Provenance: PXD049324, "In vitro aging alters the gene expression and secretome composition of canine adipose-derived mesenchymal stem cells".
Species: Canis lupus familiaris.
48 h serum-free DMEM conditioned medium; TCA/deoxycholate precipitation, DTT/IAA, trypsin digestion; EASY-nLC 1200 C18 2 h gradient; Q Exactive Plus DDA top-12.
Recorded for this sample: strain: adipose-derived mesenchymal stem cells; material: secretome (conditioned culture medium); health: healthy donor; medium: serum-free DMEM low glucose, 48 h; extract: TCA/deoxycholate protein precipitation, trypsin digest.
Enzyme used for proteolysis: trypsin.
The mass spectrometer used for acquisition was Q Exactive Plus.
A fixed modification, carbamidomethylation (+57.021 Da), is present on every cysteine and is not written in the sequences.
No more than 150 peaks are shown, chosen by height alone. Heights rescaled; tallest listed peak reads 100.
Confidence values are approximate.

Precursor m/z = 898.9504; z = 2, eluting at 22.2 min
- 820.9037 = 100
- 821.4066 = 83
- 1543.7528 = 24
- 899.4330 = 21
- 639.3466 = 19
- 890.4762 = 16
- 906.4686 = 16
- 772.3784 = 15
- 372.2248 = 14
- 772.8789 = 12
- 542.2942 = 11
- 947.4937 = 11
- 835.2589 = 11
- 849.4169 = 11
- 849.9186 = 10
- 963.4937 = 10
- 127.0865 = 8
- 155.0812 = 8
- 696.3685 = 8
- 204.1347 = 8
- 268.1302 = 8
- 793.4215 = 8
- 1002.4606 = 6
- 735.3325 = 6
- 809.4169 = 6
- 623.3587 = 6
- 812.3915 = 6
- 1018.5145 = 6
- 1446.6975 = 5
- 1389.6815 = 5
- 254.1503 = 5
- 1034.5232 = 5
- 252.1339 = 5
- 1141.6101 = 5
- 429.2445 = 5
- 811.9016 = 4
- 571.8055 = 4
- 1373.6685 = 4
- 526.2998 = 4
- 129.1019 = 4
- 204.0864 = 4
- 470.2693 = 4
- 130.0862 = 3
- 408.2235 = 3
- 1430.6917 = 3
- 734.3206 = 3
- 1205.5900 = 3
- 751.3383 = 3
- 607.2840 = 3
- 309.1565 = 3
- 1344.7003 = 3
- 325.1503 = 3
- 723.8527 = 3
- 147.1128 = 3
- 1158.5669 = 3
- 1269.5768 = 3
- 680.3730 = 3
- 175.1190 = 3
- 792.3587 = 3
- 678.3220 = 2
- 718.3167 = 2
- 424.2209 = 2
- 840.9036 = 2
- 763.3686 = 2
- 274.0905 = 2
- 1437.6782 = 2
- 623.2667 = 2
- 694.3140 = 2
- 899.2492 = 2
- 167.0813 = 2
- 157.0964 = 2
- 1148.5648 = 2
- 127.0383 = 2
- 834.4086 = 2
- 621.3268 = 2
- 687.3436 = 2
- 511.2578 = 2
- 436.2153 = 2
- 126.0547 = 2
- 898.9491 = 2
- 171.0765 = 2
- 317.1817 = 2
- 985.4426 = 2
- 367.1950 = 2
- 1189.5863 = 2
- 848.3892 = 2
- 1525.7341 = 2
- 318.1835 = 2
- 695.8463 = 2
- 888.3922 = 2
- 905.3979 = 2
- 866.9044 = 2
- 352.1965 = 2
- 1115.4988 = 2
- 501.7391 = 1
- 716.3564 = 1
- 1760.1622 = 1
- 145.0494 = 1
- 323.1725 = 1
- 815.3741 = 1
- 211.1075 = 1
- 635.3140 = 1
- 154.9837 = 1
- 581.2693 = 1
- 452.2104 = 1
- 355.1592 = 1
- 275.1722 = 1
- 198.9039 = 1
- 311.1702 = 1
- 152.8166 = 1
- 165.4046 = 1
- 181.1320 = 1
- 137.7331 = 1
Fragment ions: 147.1128 y1 +K, 204.1347 y2 +G, 275.1722 y3 +A, 372.2248 y4 +P, 429.2445 y5 +G, 542.2942 y6 +P[Oxidation], 639.3466 y7 +P, 696.3685 y8 +G, 809.4169 y9 +P[Oxidation], 906.4686 y10 +P, 963.4937 y11 +G, 1034.5232 y12 +A, 1148.5648 y13 +N, 1205.5900 y14 +G, 1389.6815 y16 +PS, 1446.6975 y17 +G, 723.8527 y17++, 1543.7528 y18 +P, 772.3784 y18++, 820.9037 y19++ +P, 849.4169 y20++ +G, 157.0964 b2 +VG, 254.1503 b3 +P, 408.2235 b5 +PG, 763.3686 b9, 834.4086 b10 +A, 130.0862 y1-NH3, 1525.7341 y18-H2O, 811.9016 y19-H2O++, 812.3915 y19-NH3++, 840.9036 y20-NH3++, 129.1019 a2, 898.9491 precursor++, 127.0865 int. GP-CO, 155.0812 int. GP, 171.0765 int. P[Oxidation]G, 211.1075 int. PP[Oxidation], 252.1339 int. GPP, 268.1302 int. GPP[Oxidation], 309.1565 int. GPPG, 325.1503 int. GPP[Oxidation]G, 772.8789 y18++ M+1, 821.4066 y19++ M+1, 849.9186 y20++ M+1
Putative peptide: VGPPGPSGNAGPP[Oxidation]GPP[Oxidation]GPAGK (65%); or something else (35%)
Precursor neutral mass: 1795.886 Da